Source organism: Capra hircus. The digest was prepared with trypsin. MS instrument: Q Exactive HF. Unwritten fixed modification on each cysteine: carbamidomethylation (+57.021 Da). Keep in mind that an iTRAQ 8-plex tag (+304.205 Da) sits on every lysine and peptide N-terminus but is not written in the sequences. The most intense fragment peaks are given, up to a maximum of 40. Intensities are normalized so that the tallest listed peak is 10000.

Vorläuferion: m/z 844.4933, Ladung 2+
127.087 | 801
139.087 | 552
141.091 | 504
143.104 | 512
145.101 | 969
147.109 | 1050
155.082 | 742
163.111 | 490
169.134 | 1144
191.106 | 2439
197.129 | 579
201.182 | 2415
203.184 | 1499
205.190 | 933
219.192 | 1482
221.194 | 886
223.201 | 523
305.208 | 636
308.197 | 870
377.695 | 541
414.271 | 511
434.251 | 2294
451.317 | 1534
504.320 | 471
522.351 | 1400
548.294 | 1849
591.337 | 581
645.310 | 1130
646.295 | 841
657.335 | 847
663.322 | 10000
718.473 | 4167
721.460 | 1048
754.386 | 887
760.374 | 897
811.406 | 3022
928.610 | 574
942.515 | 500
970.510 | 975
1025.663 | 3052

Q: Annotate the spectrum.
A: 451.317 (y1), 522.351 (y2), 718.473 (y4), 928.610 (y6), 1025.663 (y7), 434.251 (b1), 548.294 (b2), 663.322 (b3), 760.374 (b4), 970.510 (b6), 645.310 (b3-H2O), 646.295 (b3-NH3), 942.515 (a6), 169.134 (PV-CO internal), 197.129 (PV internal), 308.197 (PPI internal), 305.208 (whole tag)

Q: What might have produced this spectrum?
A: ENDPPIPVAK
Confidence in the match: 0.99

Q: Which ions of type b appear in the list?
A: b1, b2, b3, b4 and b6.